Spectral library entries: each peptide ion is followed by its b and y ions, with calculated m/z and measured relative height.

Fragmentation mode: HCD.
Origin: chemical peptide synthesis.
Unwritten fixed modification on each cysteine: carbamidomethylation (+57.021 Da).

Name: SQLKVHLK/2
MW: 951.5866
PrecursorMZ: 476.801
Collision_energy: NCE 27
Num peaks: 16
147.113 41 y1
216.098 94 b2
260.197 25 y2
329.182 16 b3
347.206 9 b6++
369.255 8 y6++
397.256 18 y3
403.748 9 b7++
433.285 9 y7++
457.277 4 b4
496.324 29 y4
556.345 13 b5
624.419 48 y5
693.404 30 b6
737.503 100 y6
806.488 34 b7

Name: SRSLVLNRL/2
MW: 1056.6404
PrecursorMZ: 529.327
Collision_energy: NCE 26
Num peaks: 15
132.102 6 y1
244.140 32 b2
288.203 5 y2
331.172 10 b3
402.246 12 y3
444.257 8 b4
463.780 100 b8++
485.811 7 y8++
515.330 48 y4
543.325 36 b5
614.398 28 y5
656.409 31 b6
727.482 17 y6
770.452 14 b7
814.515 71 y7

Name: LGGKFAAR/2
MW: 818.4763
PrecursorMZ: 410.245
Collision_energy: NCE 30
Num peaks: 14
171.113 9 b2
175.119 21 y1
228.134 1 b3
246.156 5 y2
296.682 14 y5++
317.193 26 y3
325.193 22 y6++
353.703 100 y7++
356.229 1 b4
464.262 94 y4
503.298 2 b5
592.357 7 y5
649.378 25 y6
706.399 61 y7

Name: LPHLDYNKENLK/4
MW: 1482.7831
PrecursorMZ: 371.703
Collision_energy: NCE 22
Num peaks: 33
147.113 2 y1
174.605 1 b3++
211.144 1 b2
231.147 1 b4++
260.197 1 y2
288.661 1 b5++
303.499 1 y7+++
316.192 1 y5++
341.842 1 y8+++
348.203 1 b3
370.857 1 b9+++
373.214 1 y6++
374.240 1 y3
379.536 1 y9+++
408.872 1 b10+++
425.223 6 y10+++
427.214 1 b7++
446.566 1 b11+++
454.745 8 y7++
457.574 100 y11+++
503.282 2 y4
512.259 2 y8++
568.801 7 y9++
576.314 1 b5
612.804 1 b10++
631.377 1 y5
637.330 6 y10++
739.377 1 b6
745.420 1 y6
853.420 1 b7
908.484 1 y7
1023.511 1 y8
1136.595 1 y9

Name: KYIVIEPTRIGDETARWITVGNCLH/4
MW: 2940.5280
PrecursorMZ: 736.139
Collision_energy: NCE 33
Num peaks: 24
156.077 100 y1
269.161 9 y2
292.166 9 b2
405.248 8 b10+++
405.250 8 b3
429.191 3 y3
504.318 4 b4
600.256 4 y5
617.402 1 b5
693.393 1 b12++
699.324 1 y6
700.353 1 y18+++
714.364 2 y12++
732.704 7 y19+++
775.718 4 y20+++
778.886 3 y13++
800.372 2 y7
813.413 10 y21+++
846.436 15 y22+++
884.130 17 y23+++
921.452 1 y16++
938.485 10 y24+++
1098.553 2 y19++
1219.616 1 y21++

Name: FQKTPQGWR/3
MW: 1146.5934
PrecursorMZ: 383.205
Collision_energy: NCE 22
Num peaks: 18
175.119 4 y1
209.614 1 y3++
253.142 1 b4++
276.134 22 b2
301.668 1 b5++
322.169 24 y5++
361.198 6 y2
365.698 7 b6++
372.693 7 y6++
404.229 2 b3
418.220 52 y3
436.741 100 y7++
500.770 43 y8++
505.277 9 b4
546.278 11 y4
602.330 1 b5
643.331 50 y5
744.379 18 y6

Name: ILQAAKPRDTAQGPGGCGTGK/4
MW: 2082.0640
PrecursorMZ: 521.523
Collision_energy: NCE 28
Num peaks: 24
147.113 5 y1
204.134 7 y2
227.175 14 b2
261.621 4 y5++
355.234 10 b3
362.203 8 y4
367.169 100 y8++
395.679 36 y9++
426.271 5 b4
431.914 10 b12+++
450.921 6 b13+++
495.227 4 y11++
497.296 4 b9++
497.308 4 b5
579.255 23 y6
583.338 34 b11++
619.639 7 y19+++
636.277 62 y7
647.367 24 b12++
657.334 11 y20+++
675.878 76 b13++
733.330 31 y8
752.915 5 b15++
790.351 23 y9

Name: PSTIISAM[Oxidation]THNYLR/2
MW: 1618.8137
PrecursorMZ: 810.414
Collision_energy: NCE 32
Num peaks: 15
175.119 22 y1
185.092 31 b2
286.140 97 b3
399.224 83 b4
512.308 11 b5
565.309 34 y4
667.848 10 y11++
702.368 19 y5
718.372 15 y12++
803.416 37 y6
950.451 25 y7
1021.488 24 y8
1108.520 100 y9
1221.604 69 y10
1435.736 11 y12

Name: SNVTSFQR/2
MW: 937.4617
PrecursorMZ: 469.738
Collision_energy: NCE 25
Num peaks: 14
175.119 4 y1
202.082 83 b2
301.151 19 b3
303.178 3 y2
319.666 1 y5++
369.201 3 y6++
402.198 7 b4
426.222 1 y7++
450.246 11 y3
537.278 53 y4
638.326 100 y5
737.394 43 y6
764.357 1 b7
851.437 1 y7

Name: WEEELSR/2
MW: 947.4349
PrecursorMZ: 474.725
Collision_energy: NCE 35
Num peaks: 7
175.119 27 y1
262.151 24 y2
316.129 7 b2
375.235 33 y3
504.278 41 y4
633.320 100 y5
762.363 94 y6